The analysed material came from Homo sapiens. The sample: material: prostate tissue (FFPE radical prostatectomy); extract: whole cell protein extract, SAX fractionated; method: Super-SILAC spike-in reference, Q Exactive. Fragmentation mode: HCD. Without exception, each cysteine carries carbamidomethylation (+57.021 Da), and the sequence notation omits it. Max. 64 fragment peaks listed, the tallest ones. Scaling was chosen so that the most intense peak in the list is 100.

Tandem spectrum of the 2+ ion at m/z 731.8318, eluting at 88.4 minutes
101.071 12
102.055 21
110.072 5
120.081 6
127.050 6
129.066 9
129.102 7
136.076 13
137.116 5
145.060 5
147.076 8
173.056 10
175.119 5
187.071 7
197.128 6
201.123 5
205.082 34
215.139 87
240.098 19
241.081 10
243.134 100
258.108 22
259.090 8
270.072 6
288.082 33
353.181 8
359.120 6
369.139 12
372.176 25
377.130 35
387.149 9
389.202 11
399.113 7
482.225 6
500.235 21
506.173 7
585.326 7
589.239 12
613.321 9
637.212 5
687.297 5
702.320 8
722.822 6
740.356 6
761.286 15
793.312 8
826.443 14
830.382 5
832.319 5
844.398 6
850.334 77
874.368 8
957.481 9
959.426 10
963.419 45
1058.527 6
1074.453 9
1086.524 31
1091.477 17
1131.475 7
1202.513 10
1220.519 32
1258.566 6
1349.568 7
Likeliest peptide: LEEQLGRMEN[Deamidated]GDA [confident]
PTMs: deamidation on N10
Monoisotopic mass: 1461.6406 Da
Matched intensity: 81%
Bonds covered: 11 of 12
Species: Homo sapiens
Order not fixed by the main ion series: N10-G11
Fragment annotation: [(101.07, "imm(Q)"), (102.06, "imm(E)"), (145.06, "internal N[Deamidated]G-CO"), (173.06, "internal N[Deamidated]G"), (187.07, "y2-H2O"), (205.08, "y2"), (215.14, "a2"), (240.10, "internal EQ-H2O"), (241.08, "internal EE-H2O"), (243.13, "b2"), (258.11, "internal EQ"), (259.09, "internal EE"), (288.08, "internal N[Deamidated]GD"), (359.12, "y4-H2O"), (369.14, "internal EEQ-H2O"), (372.18, "b3"), (377.13, "y4"), (387.15, "internal EEQ"), (482.23, "b4-H2O"), (500.24, "b4"), (506.17, "y5"), (585.33, "a5"), (613.32, "b5"), (637.21, "y6"), (687.30, "b12(2+)"), (722.82, "prec-H2O(2+)"), (793.31, "y7"), (826.44, "b7"), (832.32, "y8-H2O"), (850.33, "y8"), (957.48, "b8"), (963.42, "y9"), (1058.53, "a9"), (1074.45, "y10-NH3"), (1086.52, "b9"), (1091.48, "y10"), (1202.51, "y11-H2O"), (1220.52, "y11"), (1258.57, "b11"), (1349.57, "y12")]